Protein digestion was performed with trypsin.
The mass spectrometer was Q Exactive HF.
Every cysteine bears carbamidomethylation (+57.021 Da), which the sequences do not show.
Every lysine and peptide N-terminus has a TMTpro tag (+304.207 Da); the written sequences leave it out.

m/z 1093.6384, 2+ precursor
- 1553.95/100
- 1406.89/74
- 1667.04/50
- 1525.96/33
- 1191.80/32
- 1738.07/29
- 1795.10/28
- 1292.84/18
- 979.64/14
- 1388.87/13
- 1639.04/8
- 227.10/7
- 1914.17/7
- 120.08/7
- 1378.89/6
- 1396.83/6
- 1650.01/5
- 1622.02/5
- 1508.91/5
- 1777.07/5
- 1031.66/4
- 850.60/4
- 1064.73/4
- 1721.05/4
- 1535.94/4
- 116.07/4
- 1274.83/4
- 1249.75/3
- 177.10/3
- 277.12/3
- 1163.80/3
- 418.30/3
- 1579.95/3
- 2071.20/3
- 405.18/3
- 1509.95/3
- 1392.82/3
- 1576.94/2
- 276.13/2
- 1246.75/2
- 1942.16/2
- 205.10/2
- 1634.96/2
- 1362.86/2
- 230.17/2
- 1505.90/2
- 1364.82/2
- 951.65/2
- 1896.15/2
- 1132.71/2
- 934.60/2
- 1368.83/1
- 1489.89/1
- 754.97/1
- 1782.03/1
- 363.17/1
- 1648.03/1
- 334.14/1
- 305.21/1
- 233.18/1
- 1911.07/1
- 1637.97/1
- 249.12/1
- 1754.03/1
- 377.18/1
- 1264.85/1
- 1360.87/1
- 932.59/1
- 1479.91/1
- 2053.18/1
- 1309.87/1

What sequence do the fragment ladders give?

The precursor at m/z 1093.6384 with charge 2+ has a neutral mass of 2185.262 Da.

b ladder as read from the N-terminus, with a proton (1.007) as the base:
b1 418.30: +417.29 = L/I with the terminal +304.21
b2 850.60: +432.30 = K(+304.21)
b3 979.64: +129.04 = E
b5 1191.80: +212.16 = possibly L/I + V
b6 1292.84: +101.04 = T
b7 1406.89: +114.05 = N
b8 1553.95: +147.06 = F
b9 1667.04: +113.09 = L/I
b10 1738.07: +71.03 = A
b11 1795.10: +57.03 = G
b12 1942.16: +147.06 = F
b13 2071.20: +129.04 = E
From the end of the b ladder to the whole peptide (MH+, less water): 97.06 = P

That gives LKE[212.16 Da]TNFLAGFEP; these steps do not settle the rest. Read L as L or I.

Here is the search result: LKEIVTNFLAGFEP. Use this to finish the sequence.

Gap 212.16 -> IV (212.152)
Whole peptide: calculated 2185.264 Da, measured 2185.262.

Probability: 0.99
Fragment ions: y1 (116.07); F immonium (120.08); int(GF-28) (177.10); int(GF) (205.10); y2-18 (227.10); int(FE-28) (249.12); int(AGF) (276.13); int(FE) (277.12); intact tag (305.21); int(GFE) (334.14); int(TNF) (363.17); int(AGFE) (405.18); b1 (418.30); b2 (850.60); a3 (951.65); b3 (979.64); a5 (1163.80); b5 (1191.80); a6 (1264.85); b6-18 (1274.83); b6 (1292.84); a7 (1378.89); b7-18 (1388.87); b7 (1406.89); a8 (1525.96); b8-18 (1535.94); b8 (1553.95); a9 (1639.04); b9-17 (1650.01); b9 (1667.04); b10-17 (1721.05); b10 (1738.07); b11-18 (1777.07); b11 (1795.10); a12 (1914.17); b12 (1942.16); b13-18 (2053.18); b13 (2071.20)